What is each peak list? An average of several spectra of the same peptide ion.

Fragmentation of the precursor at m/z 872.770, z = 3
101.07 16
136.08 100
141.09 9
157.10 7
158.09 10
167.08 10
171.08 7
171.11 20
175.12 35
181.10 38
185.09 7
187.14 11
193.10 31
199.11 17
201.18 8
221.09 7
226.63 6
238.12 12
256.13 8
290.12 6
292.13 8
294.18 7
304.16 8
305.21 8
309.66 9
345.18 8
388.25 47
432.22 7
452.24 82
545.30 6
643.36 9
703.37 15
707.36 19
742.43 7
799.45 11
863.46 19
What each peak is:
| m/z | ion |
|---|---|
| 175.12 | y1 |
| 304.16 | y2 |
| 432.22 | y3 |
| 545.30 | y4 |
| 703.37 | y6 |
| 452.24 | b1 |
| 707.36 | b4 |
| 863.46 | b6 |
| 158.09 | y1-NH3 |
| 643.36 | b4-CH4SO |
| 742.43 | b5-CH4SO |
| 799.45 | b6-CH4SO |
| 157.10 | internal VG |
| 167.08 | internal PS-H2O |
| 171.11 | internal AV |
| 181.10 | internal PT-H2O |
| 185.09 | internal PS |
| 193.10 | internal GY-CO |
| 199.11 | internal PT |
| 221.09 | internal GY |
| 238.12 | internal PSA-H2O |
| 256.13 | internal PSA |
| 290.12 | internal MGT |
| 292.13 | internal YQ |
| 101.07 | immonium Q |
| 136.08 | immonium Y |
| 305.21 | intact tag |
Call: (+304.21)-M(+15.99)PSAVGYQPTLSTEMGTLQER
P(correct): 0.90
Mods: an iTRAQ 8-plex tag on the N-terminus and oxidation on M1
Formula: C104[13C]7H182N29[15N]O38S2
Matched intensity: 82%
Cleavages seen: 8 of 20
Source protein: ATP synthase subunit beta, chloroplastic (atpB, P19366)
Residues: 292-312
Taxon: Arabidopsis thaliana
Order not shown by the fragments: P2-A4, V5-G6, Y7-M15, G16-T17

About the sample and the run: Sample: Arabidopsis thaliana. Fragmentation was done with HCD.